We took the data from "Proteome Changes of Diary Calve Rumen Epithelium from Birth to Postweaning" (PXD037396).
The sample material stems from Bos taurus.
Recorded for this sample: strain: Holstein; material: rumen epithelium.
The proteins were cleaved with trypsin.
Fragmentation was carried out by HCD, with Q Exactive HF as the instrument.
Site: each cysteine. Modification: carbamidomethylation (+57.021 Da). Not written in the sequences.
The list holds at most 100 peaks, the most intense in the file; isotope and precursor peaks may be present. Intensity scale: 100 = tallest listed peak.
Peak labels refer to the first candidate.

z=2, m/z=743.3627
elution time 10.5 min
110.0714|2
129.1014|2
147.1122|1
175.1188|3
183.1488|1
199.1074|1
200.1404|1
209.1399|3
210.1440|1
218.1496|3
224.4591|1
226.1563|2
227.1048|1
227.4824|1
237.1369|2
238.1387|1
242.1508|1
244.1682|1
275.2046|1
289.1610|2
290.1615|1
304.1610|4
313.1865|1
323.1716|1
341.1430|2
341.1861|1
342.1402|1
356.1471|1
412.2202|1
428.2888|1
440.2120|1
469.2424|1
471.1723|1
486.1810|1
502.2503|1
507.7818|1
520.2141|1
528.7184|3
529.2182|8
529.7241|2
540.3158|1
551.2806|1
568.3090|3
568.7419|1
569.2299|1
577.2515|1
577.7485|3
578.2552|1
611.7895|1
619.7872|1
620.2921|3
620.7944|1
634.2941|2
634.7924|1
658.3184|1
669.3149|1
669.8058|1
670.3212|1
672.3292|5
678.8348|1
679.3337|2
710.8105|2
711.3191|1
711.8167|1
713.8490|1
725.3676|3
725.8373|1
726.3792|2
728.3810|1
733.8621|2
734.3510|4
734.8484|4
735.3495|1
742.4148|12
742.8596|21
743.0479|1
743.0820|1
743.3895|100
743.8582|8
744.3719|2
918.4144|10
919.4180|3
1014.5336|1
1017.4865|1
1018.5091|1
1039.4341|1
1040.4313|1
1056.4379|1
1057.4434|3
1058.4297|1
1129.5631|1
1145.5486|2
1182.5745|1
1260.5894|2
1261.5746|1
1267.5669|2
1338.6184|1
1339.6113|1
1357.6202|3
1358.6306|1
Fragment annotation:
175.12	y1
226.16	b2
304.16	y2
313.19	a3
323.17	b3-H2O
341.19	b3
440.21	internal-PDQV
469.24	b4
540.32	a5
551.28	b5-NH3
568.31	b5
670.32	y12-H2O²⁺
734.35	precursor-H2O²⁺
734.85	precursor-H2O²⁺ 13C
735.35	precursor-H2O²⁺ 13C2
918.41	y8
919.42	y8 13C
1017.49	y9
1145.55	y10
1182.57	b11
1260.59	y11
1339.61	y12-H2O
1357.62	y12
1358.63	y12 13C
Ranked matches:
1. KPDQVPVSSEDER [99%]
Modifications: none
Precursor mass error: +0.1 ppm
Bonds covered: 7 of 12
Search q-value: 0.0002